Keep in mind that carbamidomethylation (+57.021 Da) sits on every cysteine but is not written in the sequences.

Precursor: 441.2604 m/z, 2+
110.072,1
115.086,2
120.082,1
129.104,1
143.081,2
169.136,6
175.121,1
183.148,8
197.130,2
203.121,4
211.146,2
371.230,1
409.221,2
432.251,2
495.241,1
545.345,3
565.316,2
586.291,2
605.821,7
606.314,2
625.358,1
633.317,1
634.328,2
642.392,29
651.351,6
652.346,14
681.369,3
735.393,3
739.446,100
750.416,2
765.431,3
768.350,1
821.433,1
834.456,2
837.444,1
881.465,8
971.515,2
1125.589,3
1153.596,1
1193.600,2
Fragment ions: 175.121 (y1 +R), 432.251 (y4 +GSL), 545.345 (y5 +L), 642.392 (y6 +P), 739.446 (y7 +P), 143.081 (b2 +AA), 625.358 (y6-NH3), 115.086 (a2), 371.230 (internal LGSL)
Putative peptide: AAPPLGSLR, probability 99%
PTMs: none; Chemical formula: C39H68N12O11; Precursor error: -7.7 ppm; Explained intensity: 59%; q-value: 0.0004; Neutral mass: 880.506 Da

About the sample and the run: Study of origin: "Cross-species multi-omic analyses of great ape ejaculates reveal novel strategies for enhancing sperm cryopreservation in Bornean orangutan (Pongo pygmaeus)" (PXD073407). The study covers Pan troglodytes and Pongo pygmaeus. Ejaculates were centrifuged to separate seminal plasma from PBS-washed sperm. Proteins were run on 10% SDS-PAGE and each lane cut into 4 slices, then reduced, alkylated and digested with Lys-C/trypsin. Peptides were desalted and analysed by LC-MS/MS on an Orbitrap Fusion and searched against human SwissProt with Mascot. Sample conditions: material: seminal plasma. For digestion, trypsin was used. Acquisition instrument: Orbitrap Fusion.